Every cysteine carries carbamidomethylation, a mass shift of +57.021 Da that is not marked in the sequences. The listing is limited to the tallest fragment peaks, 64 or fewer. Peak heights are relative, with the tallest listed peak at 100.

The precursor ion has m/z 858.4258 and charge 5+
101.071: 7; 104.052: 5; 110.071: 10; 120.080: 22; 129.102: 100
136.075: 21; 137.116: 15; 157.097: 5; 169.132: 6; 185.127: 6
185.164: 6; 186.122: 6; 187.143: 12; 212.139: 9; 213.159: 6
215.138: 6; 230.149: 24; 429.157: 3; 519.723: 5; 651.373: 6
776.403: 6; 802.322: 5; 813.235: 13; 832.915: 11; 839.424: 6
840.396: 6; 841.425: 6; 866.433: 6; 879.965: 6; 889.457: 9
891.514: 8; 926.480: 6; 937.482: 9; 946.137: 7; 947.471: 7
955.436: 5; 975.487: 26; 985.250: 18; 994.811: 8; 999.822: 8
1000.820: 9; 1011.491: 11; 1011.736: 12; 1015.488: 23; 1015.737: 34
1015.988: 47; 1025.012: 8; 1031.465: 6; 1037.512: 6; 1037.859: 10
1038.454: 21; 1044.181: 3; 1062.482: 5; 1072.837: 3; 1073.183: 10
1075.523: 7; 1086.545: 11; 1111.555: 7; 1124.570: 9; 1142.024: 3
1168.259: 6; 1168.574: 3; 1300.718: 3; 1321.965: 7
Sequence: TKPSDEEMLFIYGHYKQATVGDINTERPGMLDFTGKAK [90%]
Modified residues: none
Formula: C190H295N49O60S2
Calculated mass: 4287.0980 Da
Precursor error: -1.3 ppm
Bonds covered: 11 of 37
Protein's organism: Homo sapiens
Peak assignments: 651.373 -> y6; 832.915 -> y15²⁺; 889.457 -> y16²⁺; 975.487 -> y18²⁺; 1025.012 -> y19²⁺; 1075.523 -> y20²⁺; 926.480 -> y25³⁺; 999.822 -> y27³⁺; 1037.512 -> y28³⁺; 1086.545 -> y29³⁺; 230.149 -> b2; 1031.465 -> b9; 129.102 -> y1-H2O; 212.139 -> b2-H2O; 429.157 -> internal PSDE; 101.071 -> Imm-Q; 104.052 -> Imm-M; 110.071 -> Imm-H; 120.080 -> Imm-F; 136.075 -> Imm-Y

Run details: Sample: Homo sapiens. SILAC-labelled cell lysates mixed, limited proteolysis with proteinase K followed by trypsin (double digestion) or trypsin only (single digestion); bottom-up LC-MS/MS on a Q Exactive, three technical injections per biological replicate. Sample conditions: material: cell lysate; method: SILAC, Q Exactive; silac pair: MCF-10A vs MCF-7. The enzyme used for digestion was trypsin. The peptide ions were fragmented by HCD.